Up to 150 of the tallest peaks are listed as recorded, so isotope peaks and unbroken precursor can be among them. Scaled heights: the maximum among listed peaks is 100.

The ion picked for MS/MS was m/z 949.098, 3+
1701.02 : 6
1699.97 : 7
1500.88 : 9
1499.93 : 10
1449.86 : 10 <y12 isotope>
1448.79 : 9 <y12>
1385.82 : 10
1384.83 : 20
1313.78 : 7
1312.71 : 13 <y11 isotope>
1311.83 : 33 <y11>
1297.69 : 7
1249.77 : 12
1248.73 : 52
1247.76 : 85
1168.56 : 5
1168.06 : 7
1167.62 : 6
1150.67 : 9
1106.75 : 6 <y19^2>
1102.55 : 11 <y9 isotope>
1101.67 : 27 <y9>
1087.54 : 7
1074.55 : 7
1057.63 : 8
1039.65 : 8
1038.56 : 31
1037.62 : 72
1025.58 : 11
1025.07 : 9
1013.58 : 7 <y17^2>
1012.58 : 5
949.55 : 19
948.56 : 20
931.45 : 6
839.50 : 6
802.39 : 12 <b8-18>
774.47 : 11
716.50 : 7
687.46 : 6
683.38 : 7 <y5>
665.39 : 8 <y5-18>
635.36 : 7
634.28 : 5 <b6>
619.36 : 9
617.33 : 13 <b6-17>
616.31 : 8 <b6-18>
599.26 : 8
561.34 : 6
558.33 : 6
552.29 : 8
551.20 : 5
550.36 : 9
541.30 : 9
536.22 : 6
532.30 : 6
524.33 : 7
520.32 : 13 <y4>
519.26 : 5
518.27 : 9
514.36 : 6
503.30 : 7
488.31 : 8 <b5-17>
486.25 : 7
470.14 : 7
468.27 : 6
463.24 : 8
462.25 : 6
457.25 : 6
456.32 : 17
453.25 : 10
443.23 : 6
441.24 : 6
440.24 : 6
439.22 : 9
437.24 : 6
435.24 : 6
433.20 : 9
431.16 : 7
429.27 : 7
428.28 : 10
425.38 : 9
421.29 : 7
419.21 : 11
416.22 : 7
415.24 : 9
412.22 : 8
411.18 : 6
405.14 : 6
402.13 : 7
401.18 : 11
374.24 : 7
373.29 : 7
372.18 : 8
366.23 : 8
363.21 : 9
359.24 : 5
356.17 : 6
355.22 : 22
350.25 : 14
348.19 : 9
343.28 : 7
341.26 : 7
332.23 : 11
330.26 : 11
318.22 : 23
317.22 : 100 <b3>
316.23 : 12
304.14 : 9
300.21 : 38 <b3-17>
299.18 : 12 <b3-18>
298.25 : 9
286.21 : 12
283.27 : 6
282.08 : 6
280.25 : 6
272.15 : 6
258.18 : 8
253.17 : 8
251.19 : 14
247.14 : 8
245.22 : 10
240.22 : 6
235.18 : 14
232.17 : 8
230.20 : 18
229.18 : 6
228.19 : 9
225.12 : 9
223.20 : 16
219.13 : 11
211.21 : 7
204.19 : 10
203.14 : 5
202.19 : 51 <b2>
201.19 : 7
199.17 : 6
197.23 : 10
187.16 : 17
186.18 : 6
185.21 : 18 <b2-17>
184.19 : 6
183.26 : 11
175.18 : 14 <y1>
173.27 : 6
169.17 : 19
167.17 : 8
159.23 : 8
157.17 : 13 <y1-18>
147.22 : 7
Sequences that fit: {"SNDMGEVSYVSLDHPIPTGYYPTM(+15.99)R": 0.90}
Modifications: oxidation on M24 | Elemental formula: C124H185N31O42S2 | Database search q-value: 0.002 | Species: Apis mellifera | Neutral mass: 2844.272 Da

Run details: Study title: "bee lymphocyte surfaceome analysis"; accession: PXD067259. Organism: Apis mellifera. Digestion enzyme: trypsin. Setup: Orbitrap Exploris 240, HCD. Fragment m/z values are accurate only to about 0.5.